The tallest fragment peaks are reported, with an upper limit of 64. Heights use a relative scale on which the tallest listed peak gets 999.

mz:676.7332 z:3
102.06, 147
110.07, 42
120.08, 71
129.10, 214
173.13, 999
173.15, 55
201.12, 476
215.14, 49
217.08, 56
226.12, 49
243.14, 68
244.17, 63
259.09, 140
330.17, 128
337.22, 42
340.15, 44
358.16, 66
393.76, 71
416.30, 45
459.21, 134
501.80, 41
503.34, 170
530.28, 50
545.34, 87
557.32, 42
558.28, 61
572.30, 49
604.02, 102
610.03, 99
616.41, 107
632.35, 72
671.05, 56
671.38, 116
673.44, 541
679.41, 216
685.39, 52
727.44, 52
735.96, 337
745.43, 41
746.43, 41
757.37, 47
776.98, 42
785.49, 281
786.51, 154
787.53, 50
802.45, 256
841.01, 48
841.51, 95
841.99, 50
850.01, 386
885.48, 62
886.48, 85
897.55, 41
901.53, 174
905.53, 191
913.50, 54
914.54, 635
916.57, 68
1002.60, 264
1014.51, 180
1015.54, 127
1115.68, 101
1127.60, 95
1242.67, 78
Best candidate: SLEEVINKLSELGLSLRK - 99%
Chemical formula: C89H158N24O29 | Theoretical neutral mass: 2027.1627 Da | Precursor error: +7.4 ppm | Explained intensity: 76% | Bonds covered: 13 of 17 | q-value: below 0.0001 | Order taken from the database: S1-L2, N7-K8, L16-K18
Identified fragments: 102.06 is E immonium | 129.10 is y1-H2O | 173.13 is a2 | 201.12 is b2 | 217.08 is int(SE) | 243.14 is int(NK) | 259.09 is int(EE) | 330.17 is b3 | 337.22 is y6++ | 340.15 is int(EEV-H2O) | 358.16 is int(EEV) | 393.76 is y7++ | 416.30 is y3 | 459.21 is b4 | 501.80 is y9++ | 503.34 is y4 | 530.28 is a5 | 557.32 is b10++ | 558.28 is b5 | 610.03 is y16+++ | 616.41 is y5 | 671.05 is parent-NH3+++ | 673.44 is y6 | 679.41 is y12++ | 727.44 is y13-NH3++ | 735.96 is y13++ | 776.98 is y14-NH3++ | 785.49 is y14++ | 786.51 is y7 | 841.01 is y15-H2O++ | 841.51 is y15-NH3++ | 850.01 is y15++ | 897.55 is y8-H2O | 905.53 is y16-H2O++ | 913.50 is b8 | 914.54 is y16++ | 1002.60 is y9 | 1115.68 is y10 | 1242.67 is b11

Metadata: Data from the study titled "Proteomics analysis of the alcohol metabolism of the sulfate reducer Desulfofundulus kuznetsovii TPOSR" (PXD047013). organism=Desulfofundulus sp. TPOSR. Sample conditions: strain: TPOSR (DSM 110707); genome: GCF_011393055.1; material: cells; treatment: lactate (20 mM) as electron donor; time: mid-exponential phase. The peptides come from proteins digested with trypsin. Mass spectrometer: Orbitrap Exploris 480. Fragmentation method: HCD.